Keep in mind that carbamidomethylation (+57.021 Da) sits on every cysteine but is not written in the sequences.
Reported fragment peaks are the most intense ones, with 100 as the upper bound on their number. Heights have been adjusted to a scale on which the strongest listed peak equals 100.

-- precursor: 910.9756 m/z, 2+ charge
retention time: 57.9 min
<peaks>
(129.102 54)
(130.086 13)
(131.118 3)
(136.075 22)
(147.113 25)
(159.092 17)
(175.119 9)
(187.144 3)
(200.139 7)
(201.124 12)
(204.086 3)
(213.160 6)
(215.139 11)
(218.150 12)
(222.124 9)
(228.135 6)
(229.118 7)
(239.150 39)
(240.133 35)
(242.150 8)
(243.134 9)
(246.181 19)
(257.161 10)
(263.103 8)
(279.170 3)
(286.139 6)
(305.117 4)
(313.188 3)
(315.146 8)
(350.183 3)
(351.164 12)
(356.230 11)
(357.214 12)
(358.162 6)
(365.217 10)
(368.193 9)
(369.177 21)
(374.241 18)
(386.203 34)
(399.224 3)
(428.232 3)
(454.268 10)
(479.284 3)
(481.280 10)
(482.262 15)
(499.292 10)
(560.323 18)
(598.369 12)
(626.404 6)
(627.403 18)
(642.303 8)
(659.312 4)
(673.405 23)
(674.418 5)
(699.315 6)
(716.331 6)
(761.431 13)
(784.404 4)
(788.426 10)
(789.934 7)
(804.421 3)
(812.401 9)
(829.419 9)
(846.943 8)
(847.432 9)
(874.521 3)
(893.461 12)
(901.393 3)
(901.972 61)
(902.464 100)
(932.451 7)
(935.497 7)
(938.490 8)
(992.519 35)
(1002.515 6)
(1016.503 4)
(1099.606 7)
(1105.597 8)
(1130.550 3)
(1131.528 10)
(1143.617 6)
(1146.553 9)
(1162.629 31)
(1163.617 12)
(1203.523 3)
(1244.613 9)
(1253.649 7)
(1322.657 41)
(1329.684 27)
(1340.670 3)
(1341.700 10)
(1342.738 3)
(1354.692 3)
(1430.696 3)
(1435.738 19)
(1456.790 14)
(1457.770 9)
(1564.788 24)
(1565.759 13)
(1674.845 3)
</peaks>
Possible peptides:
1. QKEICGLGFDLWQVK (prob. 99%)
Molecular formula: C83H129N21O23S
Precursor mass error: +4.1 ppm
Intensity explained: 70%
Cleavages seen: 14 of 14
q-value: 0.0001
Protein: Calreticulin (PSYICH_LOCUS3617, A0A9P0CJQ3)
Position in protein: 307-321
Organism: Psylliodes chrysocephalus
Observed mass: 1819.937 Da
Fragment ions: 147.113: y1, 246.181: y2, 374.241: y3, 560.323: y4, 673.405: y5, 788.426: y6, 935.497: y7, 992.519: y8, 1105.597: y9, 1162.629: y10, 1322.657: y11, 1435.738: y12, 1564.788: y13, 846.943: y14^2+, 257.161: b2, 386.203: b3, 499.292: b4, 659.312: b5, 716.331: b6, 829.419: b7, 1674.845: b14, 129.102: y1-H2O, 130.086: y1-NH3, 356.230: y3-H2O, 357.214: y3-NH3, 239.150: b2-H2O, 240.133: b2-NH3, 368.193: b3-H2O, 369.177: b3-NH3, 481.280: b4-H2O, 482.262: b4-NH3, 642.303: b5-NH3, 699.315: b6-NH3, 812.401: b7-NH3, 1016.503: b9-NH3, 1130.550: b10-H2O, 1131.528: b10-NH3, 1244.613: b11-NH3, 1430.696: b12-NH3, 901.972: precursor-H2O^2+, 902.464: precursor-NH3^2+, 200.139: int QV-CO, 201.124: int DL-CO, 215.139: int EI-CO, 228.135: int QV, 229.118: int DL, 243.134: int EI, 263.103: int FD, 315.146: int WQ, 428.232: int LWQ, 159.092: immonium W

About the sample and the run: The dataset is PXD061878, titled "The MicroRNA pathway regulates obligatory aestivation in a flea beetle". Origin (species): Psylliodes chrysocephalus. The sample: material: whole body, adult females (pool of 4). The digesting enzyme was trypsin. Spectra from Q Exactive, fragmentation method HCD.